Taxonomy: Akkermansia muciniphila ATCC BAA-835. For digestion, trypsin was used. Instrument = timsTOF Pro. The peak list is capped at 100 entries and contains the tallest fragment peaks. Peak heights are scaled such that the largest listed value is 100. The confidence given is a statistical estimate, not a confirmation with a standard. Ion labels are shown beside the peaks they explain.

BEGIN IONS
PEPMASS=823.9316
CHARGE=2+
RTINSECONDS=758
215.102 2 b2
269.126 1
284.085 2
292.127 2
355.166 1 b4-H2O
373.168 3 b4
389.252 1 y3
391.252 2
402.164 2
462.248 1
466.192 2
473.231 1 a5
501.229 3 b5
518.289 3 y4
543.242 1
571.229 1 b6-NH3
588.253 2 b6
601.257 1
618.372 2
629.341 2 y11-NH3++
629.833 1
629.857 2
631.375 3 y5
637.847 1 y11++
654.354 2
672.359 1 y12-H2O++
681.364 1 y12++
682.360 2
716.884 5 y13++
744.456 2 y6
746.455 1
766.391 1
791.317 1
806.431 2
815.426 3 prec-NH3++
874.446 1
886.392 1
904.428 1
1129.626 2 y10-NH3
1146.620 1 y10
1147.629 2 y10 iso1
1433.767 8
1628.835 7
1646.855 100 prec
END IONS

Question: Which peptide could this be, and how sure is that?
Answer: VDASQSSDILLENKK (almost certain)

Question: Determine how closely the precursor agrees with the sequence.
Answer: The theoretical value, m/z 823.9334, yields a relative error of -2.2 ppm.

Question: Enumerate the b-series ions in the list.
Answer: b2, b4, b5 and b6.

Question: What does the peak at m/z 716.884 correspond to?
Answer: What appears at m/z 716.884 is y13++, namely the last 13 residues (ASQSSDILLENKK), charge 2+.

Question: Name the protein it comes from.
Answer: Serine/threonine protein kinase (Amuc_0589, B2UPE9), residues 245 to 259.